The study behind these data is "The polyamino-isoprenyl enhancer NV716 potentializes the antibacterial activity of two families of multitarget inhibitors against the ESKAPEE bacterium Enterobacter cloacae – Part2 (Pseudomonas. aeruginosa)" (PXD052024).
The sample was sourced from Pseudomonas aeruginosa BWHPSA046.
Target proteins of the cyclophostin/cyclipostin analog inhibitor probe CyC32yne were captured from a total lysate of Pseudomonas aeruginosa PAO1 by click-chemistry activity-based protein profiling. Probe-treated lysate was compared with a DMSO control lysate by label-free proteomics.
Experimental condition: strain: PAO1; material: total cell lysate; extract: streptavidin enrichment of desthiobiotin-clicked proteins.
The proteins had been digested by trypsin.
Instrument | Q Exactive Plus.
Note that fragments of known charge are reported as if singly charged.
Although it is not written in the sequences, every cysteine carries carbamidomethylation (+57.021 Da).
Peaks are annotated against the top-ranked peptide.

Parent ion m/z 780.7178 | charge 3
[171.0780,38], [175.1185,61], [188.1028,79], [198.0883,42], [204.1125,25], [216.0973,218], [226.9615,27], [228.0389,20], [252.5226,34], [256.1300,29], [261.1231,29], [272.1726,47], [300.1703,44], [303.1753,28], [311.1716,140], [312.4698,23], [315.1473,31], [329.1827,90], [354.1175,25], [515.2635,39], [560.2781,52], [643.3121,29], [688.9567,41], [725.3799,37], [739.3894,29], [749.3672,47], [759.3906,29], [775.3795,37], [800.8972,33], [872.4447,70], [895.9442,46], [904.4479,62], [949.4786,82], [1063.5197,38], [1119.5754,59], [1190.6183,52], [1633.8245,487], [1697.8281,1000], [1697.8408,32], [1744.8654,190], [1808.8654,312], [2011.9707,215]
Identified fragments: y1 = 175.1185, y8 = 949.4786, y10 = 1119.5754, y11 = 1190.6183, y15^2+ = 800.8972, y16 = 1697.8281, y18 = 2011.9707, b2 = 216.0973, b3 = 329.1827, b4 = 515.2635, b5 = 643.3121, y6-H2O = 759.3906, y16-CH4SO = 1633.8245, y17-NH3 = 1808.8654, y17-H2O^2+ = 904.4479, b2-H2O = 198.0883, b3-H2O = 311.1716, a2 = 188.1028, internal PGT = 256.1300, internal LW = 300.1703, internal WQ = 315.1473
Top candidate: NTLWQPGTDHAGIATQM[Oxidation]VVER, 90%
Modifications: oxidation on M17 | Share of listed intensity explained: 77% | Cleavages seen: 9 of 20 | From protein: Valine--tRNA ligase (valS, Q9HXH0) | Position in protein: 70-90 | Neutral mass: 2339.132 Da | Order not fixed by the main ion series: N1-T2, G7-H10, G12-I13, A14-E20